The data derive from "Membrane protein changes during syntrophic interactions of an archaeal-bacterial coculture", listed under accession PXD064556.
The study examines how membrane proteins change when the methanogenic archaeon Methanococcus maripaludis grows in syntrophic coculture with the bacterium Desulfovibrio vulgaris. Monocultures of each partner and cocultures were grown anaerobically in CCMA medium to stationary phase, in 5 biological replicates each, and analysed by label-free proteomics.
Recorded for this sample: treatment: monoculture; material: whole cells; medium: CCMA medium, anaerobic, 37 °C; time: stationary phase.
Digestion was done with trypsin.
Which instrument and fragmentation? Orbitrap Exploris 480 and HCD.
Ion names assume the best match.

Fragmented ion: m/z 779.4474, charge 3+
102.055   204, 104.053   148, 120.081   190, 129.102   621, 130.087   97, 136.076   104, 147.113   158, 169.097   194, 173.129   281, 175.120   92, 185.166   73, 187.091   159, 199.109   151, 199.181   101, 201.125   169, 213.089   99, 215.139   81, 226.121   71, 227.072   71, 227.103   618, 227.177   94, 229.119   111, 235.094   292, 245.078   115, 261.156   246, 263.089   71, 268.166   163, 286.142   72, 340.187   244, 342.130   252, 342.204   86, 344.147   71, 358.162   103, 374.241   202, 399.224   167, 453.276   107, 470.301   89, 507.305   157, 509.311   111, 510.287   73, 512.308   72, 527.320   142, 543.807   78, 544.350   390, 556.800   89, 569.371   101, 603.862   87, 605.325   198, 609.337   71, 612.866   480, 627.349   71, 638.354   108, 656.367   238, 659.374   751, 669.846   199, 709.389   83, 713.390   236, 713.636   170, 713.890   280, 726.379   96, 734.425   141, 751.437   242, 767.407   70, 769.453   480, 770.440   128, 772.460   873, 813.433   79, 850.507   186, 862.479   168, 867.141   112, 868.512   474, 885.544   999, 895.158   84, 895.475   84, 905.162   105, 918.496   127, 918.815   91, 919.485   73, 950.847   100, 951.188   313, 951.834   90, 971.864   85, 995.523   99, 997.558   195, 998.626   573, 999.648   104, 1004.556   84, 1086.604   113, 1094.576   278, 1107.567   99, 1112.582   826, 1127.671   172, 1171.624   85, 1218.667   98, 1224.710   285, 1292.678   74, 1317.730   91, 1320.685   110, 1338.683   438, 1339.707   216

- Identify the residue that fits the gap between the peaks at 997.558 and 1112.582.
  A gap of 115.024 fits aspartate (D), residue mass 115.027.

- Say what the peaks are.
  885.544 = y8, 772.460 = y7, 1112.582 = b10, 659.374 = y6, 129.102 = y1-H2O, 227.103 = internal PE, 998.626 = y9, 612.866 = y11²⁺, 769.453 = b7, 868.512 = b8, 1338.683 = b12, 544.350 = y5, 1224.710 = y11, 1094.576 = b10-H2O, 342.130 = internal EDP, 261.156 = y2, 340.187 = internal PEI, 751.437 = b7-H2O, 656.367 = b6, 102.055 = a1, 374.241 = y3, 669.846 = b12²⁺, 605.325 = b11²⁺, 997.558 = b9, 850.507 = b8-H2O, 1127.671 = y10, 201.125 = internal VE-CO, 399.224 = internal LIDG, 147.113 = y1, 199.109 = internal PE-CO, 527.320 = b5, 245.078 = internal ED, 1086.604 = b20-H2O²⁺, 509.311 = b5-H2O, 229.119 = internal VE, 1320.685 = b12-H2O, 638.354 = b6-H2O, 199.181 = internal IL-CO, 213.089 = internal DP, 130.087 = y1-NH3, 726.379 = b13²⁺, 227.177 = internal IL, 556.800 = b10²⁺, 470.301 = y4-NH3, 603.862 = y11-H2O²⁺, 342.204 = internal VEL, 286.142 = internal IDG, 344.147 = internal VED

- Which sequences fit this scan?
  1) EGIKVELVEDPEILIDGLLNK | 90%

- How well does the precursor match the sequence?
  With a calculated m/z of 779.4368, the error comes to +13.6 ppm.

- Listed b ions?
  b5, b6, b7, b8, b9, b10, b11, b12 and b13.

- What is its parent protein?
  Basic helix-loop-helix dimerization domain bHLH (MMP1346, Q6LXK4, Methanococcus maripaludis), residues 23 to 43.

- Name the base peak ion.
  The peak at m/z 885.544 comes from y8, that is, the last 8 residues (LIDGLLNK), charge 1+.